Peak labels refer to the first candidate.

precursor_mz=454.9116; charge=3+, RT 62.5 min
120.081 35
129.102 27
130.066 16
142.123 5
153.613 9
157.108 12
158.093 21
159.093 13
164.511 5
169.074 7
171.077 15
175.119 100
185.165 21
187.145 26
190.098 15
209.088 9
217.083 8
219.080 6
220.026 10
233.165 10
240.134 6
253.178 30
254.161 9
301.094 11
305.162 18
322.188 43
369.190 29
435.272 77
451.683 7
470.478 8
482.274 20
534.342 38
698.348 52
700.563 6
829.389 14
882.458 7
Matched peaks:
* 120.081 = imm. F
* 157.108 = y1-H2O
* 158.093 = y1-NH3
* 175.119 = y1
* 217.083 = int(TD)
* 254.161 = b2
* 305.162 = y2-NH3
* 322.188 = y2
* 369.190 = b3
* 435.272 = y3
* 482.274 = b4
* 534.342 = y4
* 698.348 = b6
* 829.389 = b7
Proposed peptides:
1. RPDLTDMVIFR (prob. 99%)
PTMs: none; Chemical formula: C60H99N17O17S; Theoretical neutral mass: 1361.7126 Da; Explained intensity: 64%; Cleavages seen: 8 of 10; Order taken from the database: R1-P2, T5-D6

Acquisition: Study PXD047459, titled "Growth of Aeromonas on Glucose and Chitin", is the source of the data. Species in the dataset: Aeromonas bestiarum and Aeromonas rivuli. The sample: strain: DSM 13956; material: culture supernatant (secretome); medium: M9 minimal medium with amorphous chitin 0.5 g/L. Cleaved with trypsin. Instrument = Q Exactive HF; fragmentation = HCD.